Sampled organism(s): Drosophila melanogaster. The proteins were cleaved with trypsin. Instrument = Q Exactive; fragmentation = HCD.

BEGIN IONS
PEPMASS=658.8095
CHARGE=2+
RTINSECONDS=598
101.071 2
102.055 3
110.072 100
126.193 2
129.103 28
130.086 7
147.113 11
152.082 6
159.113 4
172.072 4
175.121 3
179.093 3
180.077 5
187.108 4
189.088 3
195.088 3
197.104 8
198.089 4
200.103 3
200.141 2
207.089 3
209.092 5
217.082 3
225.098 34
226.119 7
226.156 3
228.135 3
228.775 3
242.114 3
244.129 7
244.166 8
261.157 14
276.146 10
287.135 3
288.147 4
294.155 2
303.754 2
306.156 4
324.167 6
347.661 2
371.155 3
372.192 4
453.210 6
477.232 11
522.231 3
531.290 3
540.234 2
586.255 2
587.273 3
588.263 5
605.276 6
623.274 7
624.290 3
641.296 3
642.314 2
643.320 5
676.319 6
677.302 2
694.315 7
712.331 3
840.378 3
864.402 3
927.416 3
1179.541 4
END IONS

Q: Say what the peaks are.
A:
y1: 147.113
y2: 261.157
y4: 477.232
y6: 676.319
y8: 864.402
y11: 1179.541
b2: 225.098
b3: 324.167
b4: 453.210
b5: 540.234
b6: 641.296
b7: 712.331
b8: 840.378
b9: 927.416
y1-H2O: 129.103
y1-NH3: 130.086
y2-NH3: 244.129
y3-H2O: 372.192
y5-H2O: 587.273
y5-NH3: 588.263
b2-H2O: 207.089
b3-H2O: 306.156
b5-H2O: 522.231
b6-H2O: 623.274
b7-H2O: 694.315
b7-H2O++: 347.661
a2: 197.104
internal-SV-CO: 159.113
internal-SV: 187.108
internal-ST: 189.088
internal-AQ: 200.103
internal-ES: 217.082
internal-AQS: 287.135
Imm-Q: 101.071
Imm-E: 102.055
Imm-H: 110.072

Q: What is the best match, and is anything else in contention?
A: HSVESTAQSENK
Est. probability: 99%